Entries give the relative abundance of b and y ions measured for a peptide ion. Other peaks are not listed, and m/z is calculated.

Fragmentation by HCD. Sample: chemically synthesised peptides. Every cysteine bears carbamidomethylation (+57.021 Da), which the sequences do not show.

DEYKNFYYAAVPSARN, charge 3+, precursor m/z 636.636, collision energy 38
> mass_to_charge 133.061 | relInt 2 | ann y1
> mass_to_charge 245.077 | relInt 7 | ann b2
> mass_to_charge 272.646 | relInt 16 | ann y5++
> mass_to_charge 360.199 | relInt 3 | ann y3
> mass_to_charge 408.140 | relInt 2 | ann b3
> mass_to_charge 447.231 | relInt 14 | ann y4
> mass_to_charge 480.709 | relInt 2 | ann b7++
> mass_to_charge 536.235 | relInt 3 | ann b4
> mass_to_charge 544.284 | relInt 100 | ann y5
> mass_to_charge 643.352 | relInt 9 | ann y6
> mass_to_charge 650.278 | relInt 4 | ann b5
> mass_to_charge 714.389 | relInt 11 | ann y7
> mass_to_charge 785.426 | relInt 7 | ann y8
> mass_to_charge 797.346 | relInt 13 | ann b6
> mass_to_charge 948.490 | relInt 3 | ann y9
> mass_to_charge 960.410 | relInt 13 | ann b7
> mass_to_charge 1123.473 | relInt 3 | ann b8
> mass_to_charge 1194.510 | relInt 1 | ann b9

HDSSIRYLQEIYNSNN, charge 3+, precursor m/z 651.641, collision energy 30
> mass_to_charge 133.061 | relInt 28 | ann y1
> mass_to_charge 247.104 | relInt 7 | ann y2
> mass_to_charge 253.093 | relInt 12 | ann b2
> mass_to_charge 334.136 | relInt 3 | ann y3
> mass_to_charge 340.125 | relInt 1 | ann b3
> mass_to_charge 448.179 | relInt 1 | ann y4
> mass_to_charge 486.749 | relInt 3 | ann b8++
> mass_to_charge 550.778 | relInt 12 | ann b9++
> mass_to_charge 615.299 | relInt 100 | ann b10++
> mass_to_charge 671.841 | relInt 49 | ann b11++
> mass_to_charge 696.342 | relInt 1 | ann b6
> mass_to_charge 753.373 | relInt 17 | ann b12++
> mass_to_charge 810.394 | relInt 16 | ann b13++
> mass_to_charge 853.910 | relInt 6 | ann b14++
> mass_to_charge 859.406 | relInt 1 | ann b7
> mass_to_charge 910.932 | relInt 2 | ann b15++
> mass_to_charge 972.490 | relInt 3 | ann b8
> mass_to_charge 1100.548 | relInt 2 | ann b9
> mass_to_charge 1229.591 | relInt 7 | ann b10
> mass_to_charge 1342.675 | relInt 4 | ann b11

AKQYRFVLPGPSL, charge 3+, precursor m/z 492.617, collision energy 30
> mass_to_charge 132.102 | relInt 37 | ann y1
> mass_to_charge 200.139 | relInt 7 | ann b2
> mass_to_charge 219.134 | relInt 13 | ann y2
> mass_to_charge 316.187 | relInt 12 | ann y3
> mass_to_charge 328.198 | relInt 3 | ann b3
> mass_to_charge 373.208 | relInt 3 | ann y4
> mass_to_charge 447.253 | relInt 4 | ann b7++
> mass_to_charge 470.261 | relInt 9 | ann y5
> mass_to_charge 493.295 | relInt 15 | ann y9++
> mass_to_charge 503.795 | relInt 31 | ann b8++
> mass_to_charge 552.322 | relInt 12 | ann b9++
> mass_to_charge 580.832 | relInt 100 | ann b10++
> mass_to_charge 629.359 | relInt 8 | ann b11++
> mass_to_charge 647.362 | relInt 3 | ann b5
> mass_to_charge 672.875 | relInt 10 | ann b12++
> mass_to_charge 893.499 | relInt 10 | ann b7
> mass_to_charge 1006.583 | relInt 44 | ann b8
> mass_to_charge 1160.657 | relInt 8 | ann b10

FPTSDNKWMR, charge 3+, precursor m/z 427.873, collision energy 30
> mass_to_charge 175.119 | relInt 42 | ann y1
> mass_to_charge 245.128 | relInt 12 | ann b2
> mass_to_charge 306.159 | relInt 36 | ann y2
> mass_to_charge 310.671 | relInt 4 | ann y4++
> mass_to_charge 367.692 | relInt 43 | ann y5++
> mass_to_charge 425.205 | relInt 12 | ann y6++
> mass_to_charge 468.721 | relInt 45 | ann y7++
> mass_to_charge 488.730 | relInt 4 | ann b8++
> mass_to_charge 492.239 | relInt 100 | ann y3
> mass_to_charge 519.245 | relInt 85 | ann y8++
> mass_to_charge 567.772 | relInt 84 | ann y9++
> mass_to_charge 620.334 | relInt 12 | ann y4
> mass_to_charge 734.377 | relInt 26 | ann y5
> mass_to_charge 849.404 | relInt 22 | ann y6
> mass_to_charge 936.436 | relInt 42 | ann y7
> mass_to_charge 1037.483 | relInt 37 | ann y8

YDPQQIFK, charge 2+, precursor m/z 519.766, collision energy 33
> mass_to_charge 147.113 | relInt 52 | ann y1
> mass_to_charge 279.098 | relInt 26 | ann b2
> mass_to_charge 294.181 | relInt 89 | ann y2
> mass_to_charge 380.721 | relInt 90 | ann y6++
> mass_to_charge 407.265 | relInt 18 | ann y3
> mass_to_charge 535.324 | relInt 19 | ann y4
> mass_to_charge 663.382 | relInt 20 | ann y5
> mass_to_charge 760.435 | relInt 100 | ann y6
> mass_to_charge 875.462 | relInt 13 | ann y7